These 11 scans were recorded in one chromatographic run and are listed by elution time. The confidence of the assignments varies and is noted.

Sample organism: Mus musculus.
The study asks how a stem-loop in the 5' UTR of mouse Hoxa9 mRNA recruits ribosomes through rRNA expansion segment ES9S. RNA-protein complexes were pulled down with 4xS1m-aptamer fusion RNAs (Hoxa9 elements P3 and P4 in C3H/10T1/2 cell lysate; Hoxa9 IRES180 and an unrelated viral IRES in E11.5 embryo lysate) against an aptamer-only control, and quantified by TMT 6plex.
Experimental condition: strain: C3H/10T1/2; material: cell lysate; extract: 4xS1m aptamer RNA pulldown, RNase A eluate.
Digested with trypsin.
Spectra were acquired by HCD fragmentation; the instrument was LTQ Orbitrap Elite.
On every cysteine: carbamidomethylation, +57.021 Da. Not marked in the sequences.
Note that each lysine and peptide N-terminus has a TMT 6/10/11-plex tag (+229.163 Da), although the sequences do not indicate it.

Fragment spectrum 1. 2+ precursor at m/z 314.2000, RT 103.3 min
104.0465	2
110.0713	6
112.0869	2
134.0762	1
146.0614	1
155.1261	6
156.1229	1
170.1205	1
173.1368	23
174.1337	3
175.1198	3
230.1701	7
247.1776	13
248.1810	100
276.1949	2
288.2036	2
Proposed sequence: none found

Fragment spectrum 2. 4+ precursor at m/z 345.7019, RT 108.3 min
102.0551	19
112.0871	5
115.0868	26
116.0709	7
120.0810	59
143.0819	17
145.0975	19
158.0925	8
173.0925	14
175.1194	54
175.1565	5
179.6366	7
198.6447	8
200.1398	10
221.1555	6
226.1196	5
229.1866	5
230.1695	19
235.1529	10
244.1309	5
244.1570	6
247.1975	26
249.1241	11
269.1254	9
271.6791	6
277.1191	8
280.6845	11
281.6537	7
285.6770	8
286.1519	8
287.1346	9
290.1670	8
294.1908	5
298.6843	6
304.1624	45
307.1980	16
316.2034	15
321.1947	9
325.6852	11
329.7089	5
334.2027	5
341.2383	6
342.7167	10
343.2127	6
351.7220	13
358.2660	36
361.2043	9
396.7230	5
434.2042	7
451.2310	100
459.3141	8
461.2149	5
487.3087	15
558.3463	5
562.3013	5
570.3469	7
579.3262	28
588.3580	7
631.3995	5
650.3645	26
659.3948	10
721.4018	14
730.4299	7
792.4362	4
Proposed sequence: none found

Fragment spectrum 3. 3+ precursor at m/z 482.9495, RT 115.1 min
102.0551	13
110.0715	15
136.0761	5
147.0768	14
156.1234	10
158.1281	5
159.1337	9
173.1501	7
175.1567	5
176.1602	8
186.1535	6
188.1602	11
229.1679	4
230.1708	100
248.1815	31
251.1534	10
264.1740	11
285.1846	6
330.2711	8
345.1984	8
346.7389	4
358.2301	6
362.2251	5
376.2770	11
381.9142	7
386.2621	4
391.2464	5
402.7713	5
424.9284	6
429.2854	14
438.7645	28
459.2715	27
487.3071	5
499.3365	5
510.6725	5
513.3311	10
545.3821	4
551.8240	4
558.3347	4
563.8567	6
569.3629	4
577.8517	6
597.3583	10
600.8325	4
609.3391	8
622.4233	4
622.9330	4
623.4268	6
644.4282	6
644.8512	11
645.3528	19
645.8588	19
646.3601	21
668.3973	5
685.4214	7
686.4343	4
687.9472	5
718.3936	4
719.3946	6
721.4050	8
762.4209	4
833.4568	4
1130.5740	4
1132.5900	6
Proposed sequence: DRIAKEEGA (prob. 65%); anything else (prob. 35%)
Ions assigned:
102.0551	13	immonium E
110.0715	15	?
136.0761	5	?
147.0768	14	y2
156.1234	10	?
158.1281	5	?
159.1337	9	?
173.1501	7	?
175.1567	5	?
176.1602	8	?
186.1535	6	?
188.1602	11	?
229.1679	4	?
230.1708	100	intact tag
248.1815	31	?
251.1534	10	b2++
264.1740	11	?
285.1846	6	?
330.2711	8	?
345.1984	8	b1
346.7389	4	?
358.2301	6	?
362.2251	5	?
376.2770	11	?
381.9142	7	?
386.2621	4	?
391.2464	5	?
402.7713	5	?
424.9284	6	?
429.2854	14	?
438.7645	28	?
459.2715	27	?
487.3071	5	?
499.3365	5	?
510.6725	5	?
513.3311	10	b5-NH3++
545.3821	4	?
551.8240	4	y8++
558.3347	4	?
563.8567	6	?
569.3629	4	?
577.8517	6	b6-NH3++
597.3583	10	b3-NH3
600.8325	4	?
609.3391	8	?
622.4233	4	?
622.9330	4	?
623.4268	6	?
644.4282	6	?
644.8512	11	?
645.3528	19	?
645.8588	19	?
646.3601	21	?
668.3973	5	b4-NH3
685.4214	7	b4
686.4343	4	?
687.9472	5	?
718.3936	4	?
719.3946	6	?
721.4050	8	?
762.4209	4	y5
833.4568	4	y6
1130.5740	4	?
1132.5900	6	?

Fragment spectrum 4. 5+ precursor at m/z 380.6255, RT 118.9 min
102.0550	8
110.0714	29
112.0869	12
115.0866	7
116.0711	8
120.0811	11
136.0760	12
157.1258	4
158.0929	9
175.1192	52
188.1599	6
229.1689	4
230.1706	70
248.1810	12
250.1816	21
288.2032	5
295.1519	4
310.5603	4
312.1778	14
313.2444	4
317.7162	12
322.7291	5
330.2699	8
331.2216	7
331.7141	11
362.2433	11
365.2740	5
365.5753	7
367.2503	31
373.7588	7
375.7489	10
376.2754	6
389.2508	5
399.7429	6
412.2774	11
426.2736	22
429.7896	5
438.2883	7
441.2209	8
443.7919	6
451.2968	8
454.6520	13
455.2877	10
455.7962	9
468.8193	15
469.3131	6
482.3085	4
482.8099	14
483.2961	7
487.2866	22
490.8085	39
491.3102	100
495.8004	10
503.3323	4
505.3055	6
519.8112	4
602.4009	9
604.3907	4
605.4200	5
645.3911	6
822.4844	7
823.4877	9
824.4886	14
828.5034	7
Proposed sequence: IRYVPDQKEHR (prob. 95%)
Bond coverage: 7 of 10; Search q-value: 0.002
Ions assigned:
102.0550	8	immonium E
110.0714	29	immonium H
112.0869	12	immonium R-NH3
115.0866	7	?
116.0711	8	?
120.0811	11	?
136.0760	12	immonium Y
157.1258	4	?
158.0929	9	y1-NH3
175.1192	52	y1
188.1599	6	?
229.1689	4	?
230.1706	70	intact tag
248.1810	12	?
250.1816	21	b2++
288.2032	5	?
295.1519	4	y2-NH3
310.5603	4	?
312.1778	14	y2
313.2444	4	?
317.7162	12	?
322.7291	5	?
330.2699	8	?
331.2216	7	?
331.7141	11	b3++
362.2433	11	?
365.2740	5	?
365.5753	7	?
367.2503	31	?
373.7588	7	?
375.7489	10	?
376.2754	6	?
389.2508	5	?
399.7429	6	y4++
412.2774	11	?
426.2736	22	?
429.7896	5	?
438.2883	7	?
441.2209	8	y3
443.7919	6	?
451.2968	8	?
454.6520	13	?
455.2877	10	?
455.7962	9	?
468.8193	15	?
469.3131	6	?
482.3085	4	?
482.8099	14	?
483.2961	7	?
487.2866	22	b6++
490.8085	39	?
491.3102	100	?
495.8004	10	?
503.3323	4	?
505.3055	6	?
519.8112	4	?
602.4009	9	?
604.3907	4	?
605.4200	5	?
645.3911	6	b3-NH3
822.4844	7	?
823.4877	9	?
824.4886	14	?
828.5034	7	?

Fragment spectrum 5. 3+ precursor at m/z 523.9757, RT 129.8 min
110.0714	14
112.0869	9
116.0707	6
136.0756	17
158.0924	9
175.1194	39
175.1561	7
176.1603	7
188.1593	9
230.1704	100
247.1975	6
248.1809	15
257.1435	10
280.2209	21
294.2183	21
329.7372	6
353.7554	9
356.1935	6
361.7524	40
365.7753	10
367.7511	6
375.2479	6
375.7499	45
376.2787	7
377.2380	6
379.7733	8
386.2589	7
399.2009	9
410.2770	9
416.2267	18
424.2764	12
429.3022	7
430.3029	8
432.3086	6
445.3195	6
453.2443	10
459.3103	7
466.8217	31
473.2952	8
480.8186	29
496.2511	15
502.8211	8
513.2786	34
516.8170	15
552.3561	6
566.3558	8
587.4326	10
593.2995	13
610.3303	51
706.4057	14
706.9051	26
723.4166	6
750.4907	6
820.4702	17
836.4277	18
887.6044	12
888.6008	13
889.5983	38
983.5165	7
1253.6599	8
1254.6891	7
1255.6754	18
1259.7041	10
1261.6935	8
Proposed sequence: FKPNSVTYR (prob. 65%); anything else (prob. 35%)
Ions assigned:
110.0714	14	?
112.0869	9	immonium R-NH3
116.0707	6	?
136.0756	17	immonium Y
158.0924	9	y1-NH3
175.1194	39	y1
175.1561	7	?
176.1603	7	?
188.1593	9	?
230.1704	100	intact tag
247.1975	6	?
248.1809	15	?
257.1435	10	?
280.2209	21	?
294.2183	21	?
329.7372	6	?
353.7554	9	?
356.1935	6	?
361.7524	40	?
365.7753	10	?
367.7511	6	b2++
375.2479	6	?
375.7499	45	?
376.2787	7	?
377.2380	6	b1
379.7733	8	?
386.2589	7	?
399.2009	9	?
410.2770	9	?
416.2267	18	?
424.2764	12	?
429.3022	7	?
430.3029	8	?
432.3086	6	?
445.3195	6	?
453.2443	10	?
459.3103	7	?
466.8217	31	?
473.2952	8	b4++
480.8186	29	?
496.2511	15	?
502.8211	8	?
513.2786	34	?
516.8170	15	b5++
552.3561	6	?
566.3558	8	b6++
587.4326	10	?
593.2995	13	?
610.3303	51	?
706.4057	14	?
706.9051	26	?
723.4166	6	?
750.4907	6	?
820.4702	17	?
836.4277	18	y7
887.6044	12	?
888.6008	13	?
889.5983	38	?
983.5165	7	?
1253.6599	8	?
1254.6891	7	?
1255.6754	18	?
1259.7041	10	?
1261.6935	8	?

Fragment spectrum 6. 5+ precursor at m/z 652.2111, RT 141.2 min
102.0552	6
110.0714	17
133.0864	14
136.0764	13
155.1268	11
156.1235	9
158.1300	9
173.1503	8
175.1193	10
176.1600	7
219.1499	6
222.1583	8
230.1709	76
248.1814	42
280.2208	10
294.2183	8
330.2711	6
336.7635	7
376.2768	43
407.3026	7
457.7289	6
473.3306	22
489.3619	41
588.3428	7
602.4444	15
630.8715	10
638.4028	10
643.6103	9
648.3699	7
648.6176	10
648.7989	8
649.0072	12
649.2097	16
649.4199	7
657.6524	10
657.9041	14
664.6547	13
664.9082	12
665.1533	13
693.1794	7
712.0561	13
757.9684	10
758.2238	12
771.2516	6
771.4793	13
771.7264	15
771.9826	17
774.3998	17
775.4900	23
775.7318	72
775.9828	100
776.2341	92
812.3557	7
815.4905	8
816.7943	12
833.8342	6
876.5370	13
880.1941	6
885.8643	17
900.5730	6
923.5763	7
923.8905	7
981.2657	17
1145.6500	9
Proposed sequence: KLLSEKPKDRPETSEILK (prob. 85%); anything else (prob. 15%)
Bond coverage: 6 of 17; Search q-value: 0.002
Ions assigned:
102.0552	6	immonium E
110.0714	17	?
133.0864	14	?
136.0764	13	?
155.1268	11	?
156.1235	9	?
158.1300	9	?
173.1503	8	?
175.1193	10	?
176.1600	7	?
219.1499	6	?
222.1583	8	?
230.1709	76	intact tag
248.1814	42	?
280.2208	10	?
294.2183	8	b1++
330.2711	6	?
336.7635	7	?
376.2768	43	y1
407.3026	7	b3++
457.7289	6	?
473.3306	22	?
489.3619	41	y2
588.3428	7	?
602.4444	15	y3
630.8715	10	?
638.4028	10	?
643.6103	9	?
648.3699	7	?
648.6176	10	p-H2O^5
648.7989	8	p-NH3^5
649.0072	12	?
649.2097	16	?
649.4199	7	?
657.6524	10	?
657.9041	14	?
664.6547	13	?
664.9082	12	?
665.1533	13	?
693.1794	7	?
712.0561	13	?
757.9684	10	?
758.2238	12	?
771.2516	6	?
771.4793	13	?
771.7264	15	?
771.9826	17	?
774.3998	17	?
775.4900	23	?
775.7318	72	?
775.9828	100	?
776.2341	92	?
812.3557	7	?
815.4905	8	y15+++
816.7943	12	?
833.8342	6	?
876.5370	13	?
880.1941	6	?
885.8643	17	b15+++
900.5730	6	?
923.5763	7	b16+++
923.8905	7	?
981.2657	17	?
1145.6500	9	y8

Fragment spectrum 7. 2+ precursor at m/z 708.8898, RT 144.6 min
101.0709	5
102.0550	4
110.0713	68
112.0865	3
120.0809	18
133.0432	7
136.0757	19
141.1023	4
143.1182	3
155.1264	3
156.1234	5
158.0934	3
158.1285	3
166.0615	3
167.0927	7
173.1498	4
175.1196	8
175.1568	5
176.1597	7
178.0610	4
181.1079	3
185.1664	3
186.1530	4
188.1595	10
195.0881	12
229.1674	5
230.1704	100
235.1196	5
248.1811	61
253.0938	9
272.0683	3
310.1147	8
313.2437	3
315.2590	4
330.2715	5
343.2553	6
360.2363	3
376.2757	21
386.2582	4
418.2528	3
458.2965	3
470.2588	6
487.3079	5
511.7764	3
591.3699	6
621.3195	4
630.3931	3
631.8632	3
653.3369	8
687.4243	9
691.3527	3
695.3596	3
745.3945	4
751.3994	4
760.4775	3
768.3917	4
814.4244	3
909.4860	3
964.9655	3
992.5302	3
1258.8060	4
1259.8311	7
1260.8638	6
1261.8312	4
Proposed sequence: none found

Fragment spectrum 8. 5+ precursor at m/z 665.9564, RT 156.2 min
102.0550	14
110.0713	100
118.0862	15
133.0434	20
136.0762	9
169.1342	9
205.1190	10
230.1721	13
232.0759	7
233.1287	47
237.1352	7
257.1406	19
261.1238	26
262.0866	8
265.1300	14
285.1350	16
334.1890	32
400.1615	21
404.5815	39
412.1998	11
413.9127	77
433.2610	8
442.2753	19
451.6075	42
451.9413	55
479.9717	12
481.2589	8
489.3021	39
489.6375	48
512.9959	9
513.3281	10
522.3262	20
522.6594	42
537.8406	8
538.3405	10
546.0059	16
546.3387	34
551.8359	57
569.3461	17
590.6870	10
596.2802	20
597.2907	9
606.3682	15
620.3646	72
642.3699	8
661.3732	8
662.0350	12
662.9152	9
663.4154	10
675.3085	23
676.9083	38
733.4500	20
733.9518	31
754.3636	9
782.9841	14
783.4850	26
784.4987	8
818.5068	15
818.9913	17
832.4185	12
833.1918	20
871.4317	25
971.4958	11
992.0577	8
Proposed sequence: TTQANKHIIVACEGNPYVPVHFDASV (prob. 90%)
Bond coverage: 11 of 25; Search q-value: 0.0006
Ions assigned:
102.0550	14	immonium E
110.0713	100	immonium H
118.0862	15	y1
133.0434	20	immonium C(cam)
136.0762	9	immonium Y
169.1342	9	?
205.1190	10	y2
230.1721	13	intact tag
232.0759	7	internal AC
233.1287	47	internal PY-CO
237.1352	7	internal VH
257.1406	19	internal HF-CO
261.1238	26	internal PY
262.0866	8	?
265.1300	14	?
285.1350	16	internal HF
334.1890	32	internal PVH
400.1615	21	internal HFD
404.5815	39	?
412.1998	11	?
413.9127	77	b7+++
433.2610	8	?
442.2753	19	?
451.6075	42	b8+++
451.9413	55	b8+++ iso1
479.9717	12	?
481.2589	8	internal PVHF
489.3021	39	b9+++
489.6375	48	b9+++ iso1
512.9959	9	?
513.3281	10	?
522.3262	20	b10+++
522.6594	42	?
537.8406	8	?
538.3405	10	?
546.0059	16	b11+++
546.3387	34	?
551.8359	57	b6++
569.3461	17	?
590.6870	10	?
596.2802	20	internal PVHFD
597.2907	9	?
606.3682	15	?
620.3646	72	b7++
642.3699	8	?
661.3732	8	b14+++
662.0350	12	?
662.9152	9	?
663.4154	10	?
675.3085	23	y6
676.9083	38	b8++
733.4500	20	b9++
733.9518	31	b9++ iso1
754.3636	9	?
782.9841	14	b10++
783.4850	26	b10++ iso1
784.4987	8	?
818.5068	15	b11++
818.9913	17	?
832.4185	12	?
833.1918	20	?
871.4317	25	y8
971.4958	11	?
992.0577	8	?

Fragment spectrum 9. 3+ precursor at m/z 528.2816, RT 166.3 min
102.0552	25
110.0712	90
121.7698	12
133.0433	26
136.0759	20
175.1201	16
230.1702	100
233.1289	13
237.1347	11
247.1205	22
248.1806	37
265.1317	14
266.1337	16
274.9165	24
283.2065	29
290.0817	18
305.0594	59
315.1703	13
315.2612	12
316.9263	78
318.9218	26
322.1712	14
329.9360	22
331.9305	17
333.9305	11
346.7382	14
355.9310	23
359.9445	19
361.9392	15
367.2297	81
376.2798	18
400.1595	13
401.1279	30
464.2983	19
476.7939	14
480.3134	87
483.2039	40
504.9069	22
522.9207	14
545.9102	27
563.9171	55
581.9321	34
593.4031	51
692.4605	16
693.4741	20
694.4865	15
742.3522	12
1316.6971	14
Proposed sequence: unidentified

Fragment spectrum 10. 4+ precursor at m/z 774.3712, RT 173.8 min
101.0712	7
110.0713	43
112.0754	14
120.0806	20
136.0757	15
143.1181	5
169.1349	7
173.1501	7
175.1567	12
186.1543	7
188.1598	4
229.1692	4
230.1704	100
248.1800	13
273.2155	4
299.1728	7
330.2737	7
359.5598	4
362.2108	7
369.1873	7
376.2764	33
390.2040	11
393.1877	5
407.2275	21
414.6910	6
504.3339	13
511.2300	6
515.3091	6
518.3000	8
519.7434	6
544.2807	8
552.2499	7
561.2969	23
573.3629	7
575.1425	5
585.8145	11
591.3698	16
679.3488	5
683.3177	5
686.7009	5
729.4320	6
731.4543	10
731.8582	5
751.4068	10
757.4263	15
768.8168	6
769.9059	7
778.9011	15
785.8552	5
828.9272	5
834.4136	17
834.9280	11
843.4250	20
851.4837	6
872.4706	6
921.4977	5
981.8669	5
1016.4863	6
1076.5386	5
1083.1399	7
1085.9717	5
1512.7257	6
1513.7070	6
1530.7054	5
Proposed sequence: unknown

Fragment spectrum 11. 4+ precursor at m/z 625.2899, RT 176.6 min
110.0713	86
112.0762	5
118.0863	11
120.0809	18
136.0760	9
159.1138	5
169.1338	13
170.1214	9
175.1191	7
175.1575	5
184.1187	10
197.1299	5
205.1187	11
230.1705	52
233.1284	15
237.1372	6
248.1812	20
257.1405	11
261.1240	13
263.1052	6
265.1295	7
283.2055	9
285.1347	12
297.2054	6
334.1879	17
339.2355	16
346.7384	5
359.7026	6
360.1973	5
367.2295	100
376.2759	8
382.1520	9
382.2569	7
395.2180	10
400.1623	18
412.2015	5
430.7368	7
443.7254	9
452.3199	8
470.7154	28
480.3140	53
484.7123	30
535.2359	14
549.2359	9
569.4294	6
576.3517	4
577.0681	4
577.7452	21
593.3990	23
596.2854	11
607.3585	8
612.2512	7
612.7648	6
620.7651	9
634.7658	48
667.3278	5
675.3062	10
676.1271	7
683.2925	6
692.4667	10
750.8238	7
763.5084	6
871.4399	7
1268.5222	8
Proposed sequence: none found